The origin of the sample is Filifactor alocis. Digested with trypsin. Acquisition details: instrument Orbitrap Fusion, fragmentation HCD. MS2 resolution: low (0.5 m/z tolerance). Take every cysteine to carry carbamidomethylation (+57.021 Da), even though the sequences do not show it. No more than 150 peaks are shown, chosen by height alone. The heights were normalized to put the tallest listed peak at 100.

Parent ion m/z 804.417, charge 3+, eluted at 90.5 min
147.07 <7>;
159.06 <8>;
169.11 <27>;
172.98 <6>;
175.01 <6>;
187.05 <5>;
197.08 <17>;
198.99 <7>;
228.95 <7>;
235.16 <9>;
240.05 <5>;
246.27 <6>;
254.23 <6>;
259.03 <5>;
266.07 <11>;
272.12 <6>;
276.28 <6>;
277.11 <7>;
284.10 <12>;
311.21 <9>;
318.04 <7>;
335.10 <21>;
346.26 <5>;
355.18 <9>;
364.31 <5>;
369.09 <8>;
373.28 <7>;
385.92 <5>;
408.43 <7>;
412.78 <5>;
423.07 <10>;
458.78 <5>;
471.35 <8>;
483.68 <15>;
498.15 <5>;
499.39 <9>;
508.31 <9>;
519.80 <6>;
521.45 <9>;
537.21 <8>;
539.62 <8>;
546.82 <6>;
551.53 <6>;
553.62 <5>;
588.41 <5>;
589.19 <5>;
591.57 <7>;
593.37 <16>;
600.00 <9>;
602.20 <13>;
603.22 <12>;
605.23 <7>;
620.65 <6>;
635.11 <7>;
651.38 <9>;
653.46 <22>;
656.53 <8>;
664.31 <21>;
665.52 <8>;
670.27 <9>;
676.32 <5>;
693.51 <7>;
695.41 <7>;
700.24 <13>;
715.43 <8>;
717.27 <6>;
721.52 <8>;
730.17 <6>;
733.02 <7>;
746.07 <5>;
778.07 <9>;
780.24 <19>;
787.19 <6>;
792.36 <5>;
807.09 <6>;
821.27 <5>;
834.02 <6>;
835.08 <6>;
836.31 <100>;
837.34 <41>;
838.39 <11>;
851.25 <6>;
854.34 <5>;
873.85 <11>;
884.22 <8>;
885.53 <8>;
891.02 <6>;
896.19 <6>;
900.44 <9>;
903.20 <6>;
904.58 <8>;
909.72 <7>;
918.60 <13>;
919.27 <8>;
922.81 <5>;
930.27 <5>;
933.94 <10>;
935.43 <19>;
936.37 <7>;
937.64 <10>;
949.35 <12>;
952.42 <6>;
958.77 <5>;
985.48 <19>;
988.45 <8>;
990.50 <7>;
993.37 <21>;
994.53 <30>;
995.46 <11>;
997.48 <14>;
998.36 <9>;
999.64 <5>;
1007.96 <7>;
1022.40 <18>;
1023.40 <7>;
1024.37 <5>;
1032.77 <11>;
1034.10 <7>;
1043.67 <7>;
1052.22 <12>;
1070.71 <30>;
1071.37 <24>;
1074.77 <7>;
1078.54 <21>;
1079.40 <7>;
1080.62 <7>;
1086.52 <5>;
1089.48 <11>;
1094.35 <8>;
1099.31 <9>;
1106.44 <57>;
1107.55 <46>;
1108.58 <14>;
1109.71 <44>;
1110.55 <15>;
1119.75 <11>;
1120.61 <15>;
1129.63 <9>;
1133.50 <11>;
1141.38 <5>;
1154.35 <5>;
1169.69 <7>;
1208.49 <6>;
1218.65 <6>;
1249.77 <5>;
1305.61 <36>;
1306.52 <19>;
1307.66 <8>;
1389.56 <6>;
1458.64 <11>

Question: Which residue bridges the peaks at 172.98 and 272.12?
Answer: They sit 99.14 apart, and that matches valine (V) (residue mass 99.07).

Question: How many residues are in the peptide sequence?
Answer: The peptide has 23 residues.

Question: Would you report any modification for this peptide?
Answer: Negative.

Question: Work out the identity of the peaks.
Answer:
- y1, 175.01
- y5, 593.37
- y6, 664.31
- y8, 836.31
- y9, 935.43
- y10, 1022.40
- y11, 1109.71
- y12, 1208.49
- y13, 1305.61
- y13++, 653.46
- y20++, 1070.71
- b2, 172.98
- b3, 272.12
- b4, 373.28
- b7, 715.43
- b9, 993.37
- b10, 1106.44
- b11++, 602.20
- b13, 1389.56
- b13++, 695.41
- b4-H2O, 355.18
- b10-NH3, 1089.48
- b14-H2O, 1458.64
- a10, 1078.54
- y8 iso1, 837.34
- y9 iso1, 936.37
- y10 iso1, 1023.40
- b10 iso1, 1107.55
- y11 iso1, 1110.55
- y13 iso1, 1306.52

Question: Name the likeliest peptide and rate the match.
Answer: ATVTADRMFIPVSSVGDAFGLTR
ID confidence: 0.99
Alternatives: nothing close

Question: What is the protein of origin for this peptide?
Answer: Copper amine oxidase domain protein (HMPREF0389_01225, D6GSY8), residues 667 to 689.

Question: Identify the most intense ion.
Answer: The peak at m/z 836.31 belongs to y8, i.e. the last 8 residues (GDAFGLTR), charge 1+.

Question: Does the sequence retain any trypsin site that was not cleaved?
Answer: 1, namely after R7.